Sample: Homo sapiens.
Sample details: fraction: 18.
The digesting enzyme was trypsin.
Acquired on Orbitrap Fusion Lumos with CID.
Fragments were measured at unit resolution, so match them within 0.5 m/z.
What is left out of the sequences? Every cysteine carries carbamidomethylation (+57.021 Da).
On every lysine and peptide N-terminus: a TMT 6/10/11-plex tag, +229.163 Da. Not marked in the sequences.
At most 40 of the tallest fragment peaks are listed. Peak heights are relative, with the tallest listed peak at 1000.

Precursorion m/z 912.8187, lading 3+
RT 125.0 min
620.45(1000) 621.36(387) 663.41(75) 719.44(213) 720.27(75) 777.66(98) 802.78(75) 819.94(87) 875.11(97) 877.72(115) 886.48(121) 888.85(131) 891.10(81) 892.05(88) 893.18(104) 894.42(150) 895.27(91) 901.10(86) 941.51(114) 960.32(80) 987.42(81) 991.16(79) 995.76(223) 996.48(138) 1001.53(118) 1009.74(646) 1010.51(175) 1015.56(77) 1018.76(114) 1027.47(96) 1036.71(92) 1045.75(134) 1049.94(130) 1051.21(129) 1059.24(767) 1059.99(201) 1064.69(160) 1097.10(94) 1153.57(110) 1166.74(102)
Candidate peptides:
1. SDIYSVGITACELANGHVPFK [90%]
Monoisotopic mass: 2735.4358 Da
Mass error: -0.6 ppm
Matched intensity: 55%
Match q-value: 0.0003
Species: Homo sapiens
Measured neutral mass: 2735.434 Da
Residues whose order the peaks leave open: S1-D2, I3-V6, G7-I8, T9-L13, N15-H17, P19-K21
Explained peaks: {"620.45": "y3+", "621.36": "y3+ 13C", "719.44": "y4+", "720.27": "y4+ 13C", "819.94": "b13++", "894.42": "b6+", "895.27": "b6+ 13C", "1009.74": "b17++", "1027.47": "y7+", "1059.24": "b18++", "1064.69": "b8+", "1153.57": "y19++"}